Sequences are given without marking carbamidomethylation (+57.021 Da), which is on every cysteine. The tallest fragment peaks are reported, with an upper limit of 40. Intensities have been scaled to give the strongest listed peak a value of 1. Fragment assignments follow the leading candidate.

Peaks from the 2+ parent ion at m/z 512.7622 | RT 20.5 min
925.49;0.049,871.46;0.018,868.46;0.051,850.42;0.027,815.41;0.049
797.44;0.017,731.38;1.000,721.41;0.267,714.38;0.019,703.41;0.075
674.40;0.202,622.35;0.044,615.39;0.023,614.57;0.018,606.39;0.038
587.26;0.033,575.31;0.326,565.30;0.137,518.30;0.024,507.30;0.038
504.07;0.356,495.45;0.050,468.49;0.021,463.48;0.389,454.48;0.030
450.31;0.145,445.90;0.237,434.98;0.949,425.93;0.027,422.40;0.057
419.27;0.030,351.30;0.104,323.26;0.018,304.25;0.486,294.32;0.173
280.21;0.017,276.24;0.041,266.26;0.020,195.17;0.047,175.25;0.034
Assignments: y1 at 175.25 | y2 at 304.25 | y3 at 419.27 | y4 at 518.30 | y5 at 575.31 | y6 at 674.40 | y7 at 731.38 | y8 at 868.46 | y8^2+ at 434.98 | y9 at 925.49 | y9^2+ at 463.48 | b3 at 294.32 | b4 at 351.30 | b5 at 450.31 | b6 at 507.30 | b7 at 606.39 | b8 at 721.41 | y7-NH3 at 714.38 | b3-H2O at 276.24 | b8-H2O at 703.41 | a3 at 266.26 | a4 at 323.26 | a5 at 422.40 | p-H2O^2+ at 504.07
Best hit: VGHGVGVDER
P(correct): 99%
Modifications: none; Formula: C42H69N15O15; Precursor error: +0.1 ppm; Matched intensity: 86%; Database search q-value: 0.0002; Neutral mass: 1023.510 Da; Order not fixed by the main ion series: none

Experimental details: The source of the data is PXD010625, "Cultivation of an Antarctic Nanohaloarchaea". Sample details: run type: fraction series; organism: Candidatus Nanohaloarchaeum antarcticus with Halorubrum lacusprofundi (enrichment co-culture); material: cells (whole cell protein extract); extract: SDS-PAGE gel slice, in-gel trypsin digest; fraction: gel slice below 52 kDa. Peptides were produced with trypsin as the protease. What were the spectra measured on? Orbitrap Fusion Lumos. Fragment tolerance: 0.5 m/z.